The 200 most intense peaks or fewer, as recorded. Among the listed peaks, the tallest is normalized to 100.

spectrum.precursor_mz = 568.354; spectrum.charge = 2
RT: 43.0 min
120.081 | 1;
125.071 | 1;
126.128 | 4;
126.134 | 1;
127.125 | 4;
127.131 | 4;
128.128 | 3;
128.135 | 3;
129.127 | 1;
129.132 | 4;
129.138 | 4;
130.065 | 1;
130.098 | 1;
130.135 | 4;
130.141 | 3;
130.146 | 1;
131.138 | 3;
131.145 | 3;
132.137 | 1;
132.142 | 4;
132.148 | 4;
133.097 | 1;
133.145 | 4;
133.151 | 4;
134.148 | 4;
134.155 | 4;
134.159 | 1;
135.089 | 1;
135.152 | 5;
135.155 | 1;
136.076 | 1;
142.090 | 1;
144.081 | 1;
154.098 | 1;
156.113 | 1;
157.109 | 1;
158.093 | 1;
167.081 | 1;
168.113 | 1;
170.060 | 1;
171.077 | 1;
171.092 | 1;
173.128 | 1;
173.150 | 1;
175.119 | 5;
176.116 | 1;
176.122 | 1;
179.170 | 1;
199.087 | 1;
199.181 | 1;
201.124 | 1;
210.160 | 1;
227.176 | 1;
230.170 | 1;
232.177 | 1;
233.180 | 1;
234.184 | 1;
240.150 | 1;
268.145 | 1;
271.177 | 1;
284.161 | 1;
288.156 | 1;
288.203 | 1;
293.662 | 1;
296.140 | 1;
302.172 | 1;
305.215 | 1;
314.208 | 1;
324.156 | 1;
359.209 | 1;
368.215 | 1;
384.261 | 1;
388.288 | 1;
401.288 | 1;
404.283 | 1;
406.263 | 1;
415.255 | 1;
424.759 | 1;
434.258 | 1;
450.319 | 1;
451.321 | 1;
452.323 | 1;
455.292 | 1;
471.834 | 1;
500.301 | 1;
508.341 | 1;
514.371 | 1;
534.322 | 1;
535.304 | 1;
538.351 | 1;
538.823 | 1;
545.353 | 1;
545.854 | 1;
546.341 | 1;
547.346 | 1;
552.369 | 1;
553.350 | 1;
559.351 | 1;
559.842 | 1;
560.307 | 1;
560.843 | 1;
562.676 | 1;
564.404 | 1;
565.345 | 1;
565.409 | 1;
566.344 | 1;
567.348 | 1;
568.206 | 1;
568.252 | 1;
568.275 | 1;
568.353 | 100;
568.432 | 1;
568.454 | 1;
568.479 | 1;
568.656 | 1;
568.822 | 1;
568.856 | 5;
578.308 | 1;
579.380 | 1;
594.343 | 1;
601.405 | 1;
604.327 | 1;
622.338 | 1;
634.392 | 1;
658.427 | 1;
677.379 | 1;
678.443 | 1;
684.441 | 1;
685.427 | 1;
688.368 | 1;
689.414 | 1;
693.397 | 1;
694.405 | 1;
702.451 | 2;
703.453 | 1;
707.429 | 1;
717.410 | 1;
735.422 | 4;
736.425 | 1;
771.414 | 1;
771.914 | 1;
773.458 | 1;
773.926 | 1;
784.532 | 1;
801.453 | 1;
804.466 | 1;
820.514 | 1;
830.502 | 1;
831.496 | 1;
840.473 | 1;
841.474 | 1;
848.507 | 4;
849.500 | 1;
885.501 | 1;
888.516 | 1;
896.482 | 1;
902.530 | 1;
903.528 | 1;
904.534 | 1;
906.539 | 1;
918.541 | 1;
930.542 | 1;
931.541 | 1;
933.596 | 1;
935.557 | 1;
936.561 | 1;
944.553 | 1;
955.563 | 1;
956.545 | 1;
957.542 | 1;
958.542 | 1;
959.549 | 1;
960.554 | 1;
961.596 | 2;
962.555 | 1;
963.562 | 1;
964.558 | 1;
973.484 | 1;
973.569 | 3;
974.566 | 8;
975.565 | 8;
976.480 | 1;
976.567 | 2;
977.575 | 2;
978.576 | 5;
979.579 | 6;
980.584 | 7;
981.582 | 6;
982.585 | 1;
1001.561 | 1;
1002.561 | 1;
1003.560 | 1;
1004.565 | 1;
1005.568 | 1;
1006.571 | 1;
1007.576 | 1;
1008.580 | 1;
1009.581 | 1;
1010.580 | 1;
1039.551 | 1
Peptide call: [+304.2071]-ETSLLLR [confident]
Protein match: Ras association (RalGDS/AF-6) and pleckstrin homology domains 1 (Raph1, G5E867)
Residues: 279-285
Observed mass: 1134.693 Da
Residues whose order the peaks leave open: none
Assigned peaks: {"126.128": "reporter ion", "126.134": "reporter ion", "127.125": "reporter ion", "127.131": "reporter ion", "128.128": "reporter ion", "128.135": "reporter ion", "129.127": "reporter ion", "129.132": "reporter ion", "129.138": "reporter ion", "130.135": "reporter ion", "130.141": "reporter ion", "130.146": "reporter ion", "131.138": "reporter ion", "131.145": "reporter ion", "132.137": "reporter ion", "132.142": "reporter ion", "132.148": "reporter ion", "133.145": "reporter ion", "133.151": "reporter ion", "134.148": "reporter ion", "134.155": "reporter ion", "134.159": "reporter ion", "135.152": "reporter ion", "135.155": "reporter ion", "157.109": "y1-H2O", "158.093": "y1-NH3", "175.119": "y1", "176.122": "y1 isotope", "271.177": "y2-NH3", "284.161": "int(TSL-H2O)", "288.203": "y2", "302.172": "int(TSL)", "305.215": "cleaved tag", "314.208": "int(SLL)", "384.261": "y3-NH3", "401.288": "y3", "406.263": "a1", "415.255": "int(TSLL)", "434.258": "b1", "514.371": "y4", "535.304": "b2", "559.351": "precursor-H2O 2+", "559.842": "precursor-NH3 2+", "568.353": "precursor 2+", "594.343": "a3", "601.405": "y5", "604.327": "b3-H2O", "622.338": "b3", "684.441": "y6-H2O", "685.427": "y6-NH3", "702.451": "y6", "703.453": "y6 isotope", "707.429": "a4", "717.410": "b4-H2O", "735.422": "b4", "736.425": "b4 isotope", "820.514": "a5", "830.502": "b5-H2O", "848.507": "b5", "933.596": "a6", "961.596": "b6"}

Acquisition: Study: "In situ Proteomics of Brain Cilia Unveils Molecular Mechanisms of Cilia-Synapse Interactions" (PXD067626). The analysed material came from Mus musculus. Conditions of this sample: extract: streptavidin-enriched biotinylated proteins; fraction: fraction 6. Protease for the digest: trypsin. MS/MS fragmentation: HCD.